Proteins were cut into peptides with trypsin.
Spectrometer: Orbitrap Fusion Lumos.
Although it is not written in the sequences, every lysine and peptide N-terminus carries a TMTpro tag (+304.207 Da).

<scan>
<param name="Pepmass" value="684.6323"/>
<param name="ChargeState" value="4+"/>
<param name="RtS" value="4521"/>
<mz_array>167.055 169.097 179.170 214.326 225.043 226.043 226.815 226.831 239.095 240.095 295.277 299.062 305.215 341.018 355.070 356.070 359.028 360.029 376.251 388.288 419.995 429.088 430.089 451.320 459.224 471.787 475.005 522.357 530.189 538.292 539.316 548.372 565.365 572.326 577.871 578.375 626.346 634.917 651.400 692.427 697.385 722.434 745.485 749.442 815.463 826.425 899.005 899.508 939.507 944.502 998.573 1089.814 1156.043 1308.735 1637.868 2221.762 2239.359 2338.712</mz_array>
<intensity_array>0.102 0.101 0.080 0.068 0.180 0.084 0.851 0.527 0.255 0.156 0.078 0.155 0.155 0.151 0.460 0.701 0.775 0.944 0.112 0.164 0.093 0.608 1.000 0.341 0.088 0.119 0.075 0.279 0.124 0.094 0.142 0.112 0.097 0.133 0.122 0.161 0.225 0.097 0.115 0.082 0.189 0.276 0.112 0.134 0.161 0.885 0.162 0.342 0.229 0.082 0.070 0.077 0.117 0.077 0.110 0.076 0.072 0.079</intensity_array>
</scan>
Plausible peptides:
  AYSAELPAMDDLKAEAK | 99%
Mods: only the fixed ones; Theoretical neutral mass: 2734.5033 Da; Precursor mass error: -1.2 ppm; Backbone bonds with an ion: 12 of 16; Measured neutral mass: 2734.500 Da; Cleavage: one end was not made by the enzyme; Residues whose order the peaks leave open: P7-M9, D10-L12
Explained peaks: y1 = 451.320 | y2 = 522.357 | y3 = 651.400 | y4 = 722.434 | y5++ = 577.871 | y8++ = 749.442 | y11++ = 899.005 | b1 = 376.251 | b2 = 539.316 | b3 = 626.346 | b4 = 697.385 | b5 = 826.425 | b6 = 939.507 | int. PAMDD = 530.189 | intact tag = 305.215 | y5++ isotope = 578.375 | y11++ isotope = 899.508